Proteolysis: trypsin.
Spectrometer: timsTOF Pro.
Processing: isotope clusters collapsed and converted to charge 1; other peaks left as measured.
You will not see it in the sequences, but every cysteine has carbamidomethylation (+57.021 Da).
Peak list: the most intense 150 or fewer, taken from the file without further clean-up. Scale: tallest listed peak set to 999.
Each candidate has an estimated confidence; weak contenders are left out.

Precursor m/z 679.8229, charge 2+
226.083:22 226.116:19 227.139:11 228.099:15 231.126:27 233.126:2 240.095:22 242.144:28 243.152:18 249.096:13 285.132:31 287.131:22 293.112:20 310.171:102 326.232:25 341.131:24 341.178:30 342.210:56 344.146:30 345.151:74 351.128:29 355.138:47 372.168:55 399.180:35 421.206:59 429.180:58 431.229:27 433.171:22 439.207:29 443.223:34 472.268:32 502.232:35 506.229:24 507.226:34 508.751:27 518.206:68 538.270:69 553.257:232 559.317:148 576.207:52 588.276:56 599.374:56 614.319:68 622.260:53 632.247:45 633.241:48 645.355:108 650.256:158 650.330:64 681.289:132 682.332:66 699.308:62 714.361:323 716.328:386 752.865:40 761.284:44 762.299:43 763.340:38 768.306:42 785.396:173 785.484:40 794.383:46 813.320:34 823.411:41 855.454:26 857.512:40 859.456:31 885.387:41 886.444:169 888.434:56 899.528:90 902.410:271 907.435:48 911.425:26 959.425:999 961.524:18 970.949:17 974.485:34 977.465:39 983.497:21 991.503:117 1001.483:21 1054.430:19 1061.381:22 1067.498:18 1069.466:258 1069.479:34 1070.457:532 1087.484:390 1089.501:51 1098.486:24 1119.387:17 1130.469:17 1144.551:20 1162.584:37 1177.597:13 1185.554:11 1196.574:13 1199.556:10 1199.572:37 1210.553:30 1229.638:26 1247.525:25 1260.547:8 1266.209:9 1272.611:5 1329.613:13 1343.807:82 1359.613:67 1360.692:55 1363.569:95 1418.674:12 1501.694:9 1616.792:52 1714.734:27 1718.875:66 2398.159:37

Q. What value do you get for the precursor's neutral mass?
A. That works out to 1357.631 Da: (m/z − 1.00728) × 2.

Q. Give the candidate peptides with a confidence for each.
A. SAIQGWYNEYK
Estimated probability: 0.99
Other candidates: none

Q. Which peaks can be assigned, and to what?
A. 293.112 [internal EY], 310.171 [y2], 372.168 [internal QGW], 421.206 [y3-H2O], 553.257 [y4], 699.308 [y5-NH3], 716.328 [y5], 885.387 [y6-NH3], 902.410 [y6], 959.425 [y7], 1069.479 [y8-H2O], 1070.457 [y8-NH3], 1087.484 [y8]

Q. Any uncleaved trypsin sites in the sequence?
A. No, none.